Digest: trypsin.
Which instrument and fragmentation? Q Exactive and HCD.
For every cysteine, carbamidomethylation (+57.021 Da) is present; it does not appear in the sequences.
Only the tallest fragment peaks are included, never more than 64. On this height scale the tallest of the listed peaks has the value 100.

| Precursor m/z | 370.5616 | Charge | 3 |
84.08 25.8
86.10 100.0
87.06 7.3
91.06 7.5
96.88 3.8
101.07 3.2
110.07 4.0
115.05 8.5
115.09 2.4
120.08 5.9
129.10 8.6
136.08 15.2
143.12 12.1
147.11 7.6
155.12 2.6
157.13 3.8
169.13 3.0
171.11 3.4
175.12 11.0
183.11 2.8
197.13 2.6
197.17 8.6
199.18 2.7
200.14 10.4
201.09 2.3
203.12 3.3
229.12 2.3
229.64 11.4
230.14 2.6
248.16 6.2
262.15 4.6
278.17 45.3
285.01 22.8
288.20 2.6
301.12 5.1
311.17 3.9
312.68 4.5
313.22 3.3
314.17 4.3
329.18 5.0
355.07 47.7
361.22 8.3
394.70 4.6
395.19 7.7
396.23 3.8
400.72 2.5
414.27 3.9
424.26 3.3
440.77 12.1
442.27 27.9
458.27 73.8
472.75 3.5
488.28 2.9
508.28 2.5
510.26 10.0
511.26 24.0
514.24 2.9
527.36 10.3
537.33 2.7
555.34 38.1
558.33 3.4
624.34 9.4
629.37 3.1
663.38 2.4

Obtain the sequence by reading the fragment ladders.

The precursor at m/z 370.5616 with charge 3+ has a neutral mass of 1108.663 Da.

y series read C-terminus first; origin at water plus a proton (19.018):
y1 175.12: +156.10 = R
y2 262.15: +87.03 = S
y3 361.22: +99.07 = V
y4 458.27: +97.05 = P
From the last y ion to the intact peptide (MH+): 651.40 = an unassigned stretch

Reading the b ions from the N-terminus, with a proton (1.007) as the start:
b2 200.14: +199.13 = a gap that fits A + K (order open)
b3 329.18: +129.04 = E
b4 442.27: +113.09 = L/I

Between the cleavages of b 442.27 and y 458.27, by the precursor mass: 210.14 = a gap that fits L/I + P (order open)

Partial sequence: {199.13}EL{210.14}PVSR. L stands for leucine or isoleucine, which have the same mass.

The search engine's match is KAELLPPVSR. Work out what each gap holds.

KA accounts for the 199.13 gap (calc. 199.132).
LP accounts for the 210.14 gap (calc. 210.137).
The whole peptide comes to 1108.660 Da, against 1108.663 measured.

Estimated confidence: very strong, 99%
Ion assignments:
| m/z | ion |
|---|---|
| 84.08 | imm. K-NH3 |
| 86.10 | imm. L/I |
| 169.13 | int PV-CO |
| 175.12 | y1 |
| 183.11 | b2-NH3 |
| 197.13 | int PV |
| 200.14 | b2 |
| 201.09 | int AE |
| 229.64 | y4(2+) |
| 230.14 | y4(2+) iso1 |
| 262.15 | y2 |
| 278.17 | y5(2+) |
| 311.17 | b3-H2O |
| 314.17 | int AEL |
| 329.18 | b3 |
| 361.22 | y3 |
| 414.27 | a4 |
| 424.26 | b4-H2O |
| 442.27 | b4 |
| 458.27 | y4 |
| 555.34 | prec(2+) |